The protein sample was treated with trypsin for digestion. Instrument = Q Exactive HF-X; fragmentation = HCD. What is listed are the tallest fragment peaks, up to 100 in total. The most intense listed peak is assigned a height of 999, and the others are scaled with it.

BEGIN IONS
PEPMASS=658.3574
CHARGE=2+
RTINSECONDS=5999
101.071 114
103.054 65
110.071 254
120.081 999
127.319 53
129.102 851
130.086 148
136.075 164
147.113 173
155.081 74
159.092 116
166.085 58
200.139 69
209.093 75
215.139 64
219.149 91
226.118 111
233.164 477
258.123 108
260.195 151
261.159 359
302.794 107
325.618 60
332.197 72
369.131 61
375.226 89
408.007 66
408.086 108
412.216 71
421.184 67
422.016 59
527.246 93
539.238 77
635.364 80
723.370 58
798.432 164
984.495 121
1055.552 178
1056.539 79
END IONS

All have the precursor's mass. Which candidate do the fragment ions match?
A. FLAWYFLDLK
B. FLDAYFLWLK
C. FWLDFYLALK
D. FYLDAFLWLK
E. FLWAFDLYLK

A fits best. How many b and y ions match? 9 for A, 5 for B, 3 for C, 3 for D and 6 for E.

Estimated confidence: 99%
Fragment ions: y1 +K (147.113); y2 +L (260.195); y3 +D (375.226); y5 +FL (635.364); y6 +Y (798.432); y8 +AW (1055.552); b2 +FL (261.159); b3 +A (332.197); b8 (1056.539); y1-H2O (129.102); y1-NH3 (130.086); a2 (233.164); int(AW) (258.123); int(AWY) (421.184); imm F (120.081); imm Y (136.075); imm W (159.092)